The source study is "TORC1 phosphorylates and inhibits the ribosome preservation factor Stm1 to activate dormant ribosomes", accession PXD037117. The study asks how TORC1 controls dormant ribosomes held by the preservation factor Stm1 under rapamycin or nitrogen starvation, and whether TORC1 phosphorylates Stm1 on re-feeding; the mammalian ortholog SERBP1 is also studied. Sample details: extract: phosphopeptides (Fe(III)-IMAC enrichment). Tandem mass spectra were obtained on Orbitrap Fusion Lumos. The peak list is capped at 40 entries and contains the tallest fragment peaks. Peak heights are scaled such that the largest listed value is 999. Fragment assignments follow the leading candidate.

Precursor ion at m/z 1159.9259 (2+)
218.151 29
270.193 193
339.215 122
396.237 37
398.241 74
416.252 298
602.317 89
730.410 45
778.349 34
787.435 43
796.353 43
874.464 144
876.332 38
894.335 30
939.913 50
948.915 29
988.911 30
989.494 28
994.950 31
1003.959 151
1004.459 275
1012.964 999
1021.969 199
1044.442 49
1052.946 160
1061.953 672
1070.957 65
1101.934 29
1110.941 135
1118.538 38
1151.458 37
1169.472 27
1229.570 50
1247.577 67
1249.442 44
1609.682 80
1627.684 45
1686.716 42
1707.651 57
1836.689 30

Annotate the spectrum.
y2 +AK at 218.151; y4 +PT at 416.252; y6 +GE at 602.317; y7 +K at 730.410; y8 +G at 787.435; y9 +S at 874.464; y10 +D at 989.494; y11 +E at 1118.538; y12 +E at 1247.577; b2 +RL at 270.193; y4-H2O at 398.241; y12-H2O at 1229.570; b3-H3PO4 at 339.215; b4-H3PO4 at 396.237; precursor-H3PO4++ at 1110.941

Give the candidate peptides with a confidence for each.
RLS(ph)GS(ph)S(ph)EDEEDSGKGEPTAK
Est. probability: 99%

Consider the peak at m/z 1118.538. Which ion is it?
The identity of the m/z 1118.538 peak is y11: the last 11 residues (EDSGKGEPTAK), charge 1+.